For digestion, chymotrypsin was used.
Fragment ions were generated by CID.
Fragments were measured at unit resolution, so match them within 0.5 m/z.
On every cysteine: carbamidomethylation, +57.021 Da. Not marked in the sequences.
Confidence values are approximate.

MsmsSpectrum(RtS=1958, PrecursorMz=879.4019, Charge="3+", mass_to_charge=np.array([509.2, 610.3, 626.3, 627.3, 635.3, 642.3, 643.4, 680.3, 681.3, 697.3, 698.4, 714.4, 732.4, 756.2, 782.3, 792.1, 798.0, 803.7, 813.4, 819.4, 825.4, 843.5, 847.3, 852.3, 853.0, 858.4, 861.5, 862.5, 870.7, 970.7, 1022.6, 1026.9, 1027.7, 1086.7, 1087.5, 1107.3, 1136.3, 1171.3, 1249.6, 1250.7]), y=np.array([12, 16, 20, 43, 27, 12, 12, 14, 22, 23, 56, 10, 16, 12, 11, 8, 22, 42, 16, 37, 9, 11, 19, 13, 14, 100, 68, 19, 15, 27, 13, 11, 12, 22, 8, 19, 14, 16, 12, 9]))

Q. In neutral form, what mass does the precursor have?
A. 2635.184 Da [(m/z − 1.00728) × 3].

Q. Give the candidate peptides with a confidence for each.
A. VEHVKEECDRLGPGM[+15.9949]ADICKNY, very strong, 99%

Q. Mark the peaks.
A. 680.3 = y5-NH3, 697.3 = y5, 698.4 = b11^2+, 756.2 = y13^2+, 803.7 = y20^3+ or b14^2+, 813.4 = y14^2+, 819.4 = b21^3+, 970.7 = b17^2+, 1022.6 = y17^2+, 1026.9 = b18^2+, 1086.7 = y18^2+, 1107.3 = b19^2+, 1136.3 = y19^2+, 1171.3 = b20^2+

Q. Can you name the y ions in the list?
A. y5, y13, y14, y17, y18 and y19.

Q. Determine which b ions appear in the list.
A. b11, b17, b18, b19, b20 and b21.

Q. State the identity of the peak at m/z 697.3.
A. m/z 697.3 corresponds to y5, i.e. the last 5 residues (ICKNY), charge 1+.

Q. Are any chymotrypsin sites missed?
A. missed=1; after L11.